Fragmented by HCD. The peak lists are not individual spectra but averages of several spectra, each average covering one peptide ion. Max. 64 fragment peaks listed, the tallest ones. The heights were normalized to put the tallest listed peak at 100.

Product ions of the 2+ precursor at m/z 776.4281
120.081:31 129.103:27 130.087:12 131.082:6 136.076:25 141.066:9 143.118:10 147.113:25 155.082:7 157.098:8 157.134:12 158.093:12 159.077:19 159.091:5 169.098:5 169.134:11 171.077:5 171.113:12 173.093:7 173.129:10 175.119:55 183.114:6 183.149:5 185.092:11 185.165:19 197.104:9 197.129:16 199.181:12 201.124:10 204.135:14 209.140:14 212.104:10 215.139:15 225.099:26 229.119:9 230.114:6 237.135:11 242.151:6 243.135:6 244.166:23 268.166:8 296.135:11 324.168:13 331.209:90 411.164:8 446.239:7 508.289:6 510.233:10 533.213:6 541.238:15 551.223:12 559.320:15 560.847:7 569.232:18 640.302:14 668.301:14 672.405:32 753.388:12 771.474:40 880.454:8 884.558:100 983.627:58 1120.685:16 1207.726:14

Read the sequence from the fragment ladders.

Precursor m/z 776.4281 at 2+ works out to 1550.842 Da neutral mass.

The y ions, taken from the C-terminus, build up from water plus a proton (19.018):
y1 175.119: +156.101 = R
y 331.209: +156.090 = a gap consistent with R, or G + V
y 446.239: +115.030 = D
y 559.320: +113.081 = L/I
y 672.405: +113.085 = L/I
y 771.474: +99.069 = V
y 884.558: +113.084 = L/I
y 983.627: +99.069 = V
y 1120.685: +137.058 = H
y 1207.726: +87.041 = S
Remaining mass between the last y ion and MH+: 344.12 = a gap that this step does not resolve

b series, N-terminal end first, starting from the mass of a proton (1.007):
b2 159.077: +158.070 = a gap consistent with A + S, or G + T
b 569.232: +410.155 = a gap that this step does not resolve
b 668.301: +99.069 = V
b 880.454: +212.153 = a gap consistent with L/I + V

Joining the ladders at b 159.077 and y 1207.726: 186.05 = a gap consistent with A + D, or E + G

So far the sequence reads <158.070><186.05>SHVLVLLD<156.090>R, with masses in place of the unread parts. L stands for leucine or isoleucine, which have the same mass.

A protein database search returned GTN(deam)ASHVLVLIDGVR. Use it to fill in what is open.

158.070 = GT (calculated 158.069)
186.05 = N(deam)A (calculated 186.064)
156.090 = GV (calculated 156.090)
Total: 1550.842 Da calculated, 1550.842 Da from the precursor.

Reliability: probable
Ion assignments: y8 884.558; y3 331.209; y9 983.627; y1 175.119; y7 771.474; y6 672.405; GV-CO internal 129.103; SH internal 225.099; b2 159.077; b6 569.232; y10 1120.685; y5 559.320; a6 541.238; a7 640.302; HV-CO internal 209.140; y11 1207.726; b7 668.301; SHV internal 324.168; b6-H2O 551.223; y1-NH3 158.093; ASH internal 296.135; HV internal 237.135; ID-CO internal 201.124; b2-H2O 141.066; SH-CO internal 197.104; ID internal 229.119; b9 880.454; GV internal 157.098; N(deam)ASH internal 411.164; y10++ 560.847; y4 446.239; a2 131.082